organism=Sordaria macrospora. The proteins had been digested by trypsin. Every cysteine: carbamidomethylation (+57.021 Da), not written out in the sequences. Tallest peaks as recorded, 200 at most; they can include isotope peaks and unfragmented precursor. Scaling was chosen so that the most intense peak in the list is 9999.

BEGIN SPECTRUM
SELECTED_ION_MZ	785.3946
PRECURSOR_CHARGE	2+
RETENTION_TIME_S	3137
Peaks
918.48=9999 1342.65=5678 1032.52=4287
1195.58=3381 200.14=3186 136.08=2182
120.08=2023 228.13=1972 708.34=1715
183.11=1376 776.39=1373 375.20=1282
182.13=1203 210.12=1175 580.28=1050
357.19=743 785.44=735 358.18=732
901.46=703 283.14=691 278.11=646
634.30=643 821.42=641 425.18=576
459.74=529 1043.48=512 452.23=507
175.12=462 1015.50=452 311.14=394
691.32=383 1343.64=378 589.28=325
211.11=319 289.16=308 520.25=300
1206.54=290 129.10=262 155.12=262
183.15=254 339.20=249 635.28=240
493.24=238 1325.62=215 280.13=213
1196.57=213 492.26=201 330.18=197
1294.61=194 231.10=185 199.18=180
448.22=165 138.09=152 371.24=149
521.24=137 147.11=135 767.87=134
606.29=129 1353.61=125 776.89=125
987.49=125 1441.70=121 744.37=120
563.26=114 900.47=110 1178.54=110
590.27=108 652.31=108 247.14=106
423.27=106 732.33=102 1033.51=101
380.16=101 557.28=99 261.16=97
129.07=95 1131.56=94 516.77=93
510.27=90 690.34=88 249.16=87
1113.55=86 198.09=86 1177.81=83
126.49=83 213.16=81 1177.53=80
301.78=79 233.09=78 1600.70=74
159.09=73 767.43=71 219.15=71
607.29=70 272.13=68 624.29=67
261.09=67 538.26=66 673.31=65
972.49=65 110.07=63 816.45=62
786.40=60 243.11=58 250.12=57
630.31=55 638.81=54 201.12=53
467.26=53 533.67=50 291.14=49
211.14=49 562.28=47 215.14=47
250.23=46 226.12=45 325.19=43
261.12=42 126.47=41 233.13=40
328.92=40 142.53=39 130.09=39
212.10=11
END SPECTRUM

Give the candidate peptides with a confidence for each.
QVFYNPIQQYNR
Match confidence: 0.99

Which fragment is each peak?
918.48 y7; 1342.65 y10; 1032.52 y8; 1195.58 y9; 200.14 a2; 136.08 immonium Y; 120.08 immonium F; 228.13 b2; 708.34 y5; 776.39 parent-H2O++; 375.20 b3; 210.12 b2-H2O; 580.28 y4; 357.19 b3-H2O; 358.18 b3-NH3; 901.46 y7-NH3; 283.14 int(FY-CO); 278.11 int(YN); 634.30 b5-H2O; 821.42 y6; 425.18 int(FYN); 459.74 y7++; 452.23 y3; 175.12 y1; 1015.50 y8-NH3; 311.14 int(FY); 691.32 y5-NH3; 211.11 b2-NH3; 289.16 y2; 520.25 b4-H2O; 183.15 int(PI-CO); 339.20 int(PIQ); 635.28 b5-NH3; 1325.62 y10-NH3; 521.24 b4-NH3; 776.89 parent-H2O++ isotope; 744.37 int(PIQQYN); 563.26 y4-NH3; 652.31 b5; 247.14 int(VF); 516.77 y8++; 510.27 a4; 219.15 int(VF-CO); 272.13 y2-NH3; 538.26 b4; 972.49 b8-H2O; 250.12 int(YN-CO); 467.26 int(PIQQ); 211.14 int(PI); 562.28 y4-H2O; 325.19 int(NPI); 212.10 int(NP)